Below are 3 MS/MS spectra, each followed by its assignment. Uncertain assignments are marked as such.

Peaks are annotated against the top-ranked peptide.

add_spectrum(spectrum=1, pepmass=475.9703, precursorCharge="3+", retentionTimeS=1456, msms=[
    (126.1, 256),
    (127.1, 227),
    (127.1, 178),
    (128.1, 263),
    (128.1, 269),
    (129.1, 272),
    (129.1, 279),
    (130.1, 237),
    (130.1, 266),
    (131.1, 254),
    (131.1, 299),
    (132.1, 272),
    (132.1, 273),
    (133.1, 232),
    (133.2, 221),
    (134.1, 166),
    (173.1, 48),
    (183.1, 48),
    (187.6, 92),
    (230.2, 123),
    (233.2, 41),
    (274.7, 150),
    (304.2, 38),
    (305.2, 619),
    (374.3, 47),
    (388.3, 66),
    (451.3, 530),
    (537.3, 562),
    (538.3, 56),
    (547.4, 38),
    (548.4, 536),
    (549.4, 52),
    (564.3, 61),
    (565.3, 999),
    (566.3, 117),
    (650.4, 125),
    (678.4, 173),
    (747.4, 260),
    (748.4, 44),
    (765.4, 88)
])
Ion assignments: {"451.3": "y1 +K[iTRAQ8plex]", "548.4": "y2 +P", "274.7": "y2²⁺", "565.3": "b2 +[iTRAQ8plex]-PY", "678.4": "b3 +I", "765.4": "b4 +S", "547.4": "b2-H2O", "747.4": "b4-H2O", "537.3": "a2", "650.4": "a3", "549.4": "y2+i", "566.3": "b2+i"}
Potential peptides:
#1 [iTRAQ8plex]-PYISLPK[iTRAQ8plex] (likely)
#2 [iTRAQ8plex]-RSSLLNK[iTRAQ8plex] (unlikely)

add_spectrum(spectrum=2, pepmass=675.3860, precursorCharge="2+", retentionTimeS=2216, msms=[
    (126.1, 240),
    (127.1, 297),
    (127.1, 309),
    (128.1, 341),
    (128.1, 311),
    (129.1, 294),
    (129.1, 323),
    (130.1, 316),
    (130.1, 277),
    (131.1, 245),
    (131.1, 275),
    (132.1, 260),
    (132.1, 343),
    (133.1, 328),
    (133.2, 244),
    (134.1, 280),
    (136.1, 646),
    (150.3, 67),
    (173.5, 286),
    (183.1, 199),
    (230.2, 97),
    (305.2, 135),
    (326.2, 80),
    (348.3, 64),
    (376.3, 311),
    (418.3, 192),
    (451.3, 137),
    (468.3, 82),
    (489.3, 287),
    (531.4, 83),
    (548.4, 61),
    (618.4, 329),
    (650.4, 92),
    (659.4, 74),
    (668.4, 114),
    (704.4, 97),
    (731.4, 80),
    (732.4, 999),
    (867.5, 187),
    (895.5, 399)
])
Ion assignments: {"376.3": "y3 +SNR", "489.3": "y4 +L", "618.4": "y5 +E", "732.4": "y6 +N", "418.3": "b1 +[iTRAQ8plex]-L", "531.4": "b2 +L"}
Potential peptides:
#1 [iTRAQ8plex]-LLSNELSNR (possible)

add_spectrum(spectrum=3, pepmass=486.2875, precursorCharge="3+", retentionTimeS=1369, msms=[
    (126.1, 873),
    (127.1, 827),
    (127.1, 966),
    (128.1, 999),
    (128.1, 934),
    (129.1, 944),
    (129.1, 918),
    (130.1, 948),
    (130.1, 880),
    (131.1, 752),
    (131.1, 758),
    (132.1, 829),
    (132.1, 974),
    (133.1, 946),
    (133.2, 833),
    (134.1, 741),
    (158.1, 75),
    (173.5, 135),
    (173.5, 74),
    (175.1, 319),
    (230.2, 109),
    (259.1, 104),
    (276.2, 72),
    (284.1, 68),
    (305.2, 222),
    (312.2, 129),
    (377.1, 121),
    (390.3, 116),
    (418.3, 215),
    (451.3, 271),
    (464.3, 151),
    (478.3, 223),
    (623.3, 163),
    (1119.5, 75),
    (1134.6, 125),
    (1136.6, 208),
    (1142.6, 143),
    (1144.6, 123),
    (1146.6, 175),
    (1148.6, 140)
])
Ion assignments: {"451.3": "y1 +K[iTRAQ8plex]", "284.1": "y2²⁺ +D", "130.1": "b1 +[Acetyl]-S", "259.1": "b2 +E", "230.2": "b4²⁺ +TV"}
Potential peptides:
#1 [Acetyl]-SETVK[iTRAQ8plex]DK[iTRAQ8plex] (unlikely)

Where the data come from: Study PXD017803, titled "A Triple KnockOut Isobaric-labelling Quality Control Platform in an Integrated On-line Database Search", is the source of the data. This sample is of Saccharomyces cerevisiae origin. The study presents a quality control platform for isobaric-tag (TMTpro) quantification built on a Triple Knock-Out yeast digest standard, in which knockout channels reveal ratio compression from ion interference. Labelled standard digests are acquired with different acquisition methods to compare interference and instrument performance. Digestion of the proteins employed trypsin. MS2 fragmentation method: HCD. Fragment m/z values are accurate only to about 0.5.